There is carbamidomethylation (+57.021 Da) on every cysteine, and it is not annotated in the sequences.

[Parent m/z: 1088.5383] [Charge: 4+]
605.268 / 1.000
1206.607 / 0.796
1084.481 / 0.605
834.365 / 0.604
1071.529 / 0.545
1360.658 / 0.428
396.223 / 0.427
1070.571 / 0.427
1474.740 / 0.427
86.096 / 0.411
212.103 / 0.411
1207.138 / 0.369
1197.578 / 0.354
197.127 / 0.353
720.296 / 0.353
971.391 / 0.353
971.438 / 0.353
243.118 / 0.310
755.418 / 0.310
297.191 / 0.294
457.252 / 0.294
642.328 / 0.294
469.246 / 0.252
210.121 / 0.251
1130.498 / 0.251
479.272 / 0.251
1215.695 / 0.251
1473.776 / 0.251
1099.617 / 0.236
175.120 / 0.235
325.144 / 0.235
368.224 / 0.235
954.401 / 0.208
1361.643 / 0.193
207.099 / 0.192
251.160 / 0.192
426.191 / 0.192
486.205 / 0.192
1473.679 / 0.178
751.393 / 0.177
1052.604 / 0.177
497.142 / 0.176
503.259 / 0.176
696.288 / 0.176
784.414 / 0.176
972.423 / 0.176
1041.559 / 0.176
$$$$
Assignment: LLDQCENQELEAPGGIATPPVYGQLLALYLLHNDMNNAR
Confidence: 60%
Next best: other [40%]
Neutral mass: 4350.124 Da
Peak identities:
Imm-L/I	86.096
y1	175.120
int PGG	212.103
int PGGIA	396.223
y8^2+	486.205
int PPVYGQ	642.328
y6	720.296
y7	834.365
y8-NH3	954.401
y9	1084.481
b9	1130.498
y10	1197.578
y21^2+	1206.607
y11	1360.658

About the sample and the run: This sample is of Homo sapiens origin. Shotgun proteome profiling of a human induced pluripotent stem cell line using a long monolithic silica C18 column without prefractionation. Replicate injections were measured to build a protein database; no experimental comparison is designed. Proteins were digested with trypsin. The mass spectrometer was TripleTOF 5600.